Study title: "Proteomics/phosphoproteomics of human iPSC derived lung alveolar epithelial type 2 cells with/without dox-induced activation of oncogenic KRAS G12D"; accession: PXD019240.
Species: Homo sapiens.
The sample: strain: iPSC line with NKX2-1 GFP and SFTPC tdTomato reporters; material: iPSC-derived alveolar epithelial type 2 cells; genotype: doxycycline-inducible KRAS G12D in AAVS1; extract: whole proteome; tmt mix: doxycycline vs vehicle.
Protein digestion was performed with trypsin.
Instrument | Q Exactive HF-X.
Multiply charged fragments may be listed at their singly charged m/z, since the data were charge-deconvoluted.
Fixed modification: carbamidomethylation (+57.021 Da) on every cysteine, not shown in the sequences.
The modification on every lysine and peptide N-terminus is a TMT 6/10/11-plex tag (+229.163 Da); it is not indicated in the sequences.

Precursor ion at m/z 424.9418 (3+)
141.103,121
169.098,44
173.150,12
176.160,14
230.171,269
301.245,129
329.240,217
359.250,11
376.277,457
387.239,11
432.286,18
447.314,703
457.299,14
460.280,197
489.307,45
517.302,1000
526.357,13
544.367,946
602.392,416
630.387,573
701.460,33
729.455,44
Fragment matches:
  376.277 y1 +K
  447.314 y2 +A
  544.367 y3 +P
  329.240 b1 +V
  460.280 b2 +M
  517.302 b3 +G
  630.387 b4 +L
  729.455 b5 +V
  359.250 y1-NH3
  526.357 y3-H2O
  301.245 a1
  432.286 a2
  489.307 a3
  602.392 a4
  701.460 a5
  141.103 PA-CO internal
  169.098 PA internal
  230.171 tag ion
Candidate peptides: {"VMGLVPAK": "99%"}
PTMs: only the fixed ones
Monoisotopic mass: 1271.8041 Da
Mass error: -0.4 ppm
From protein: Fatty acid synthase (FASN, P49327)
Protein's organism: Homo sapiens
Stretches of unproven order: none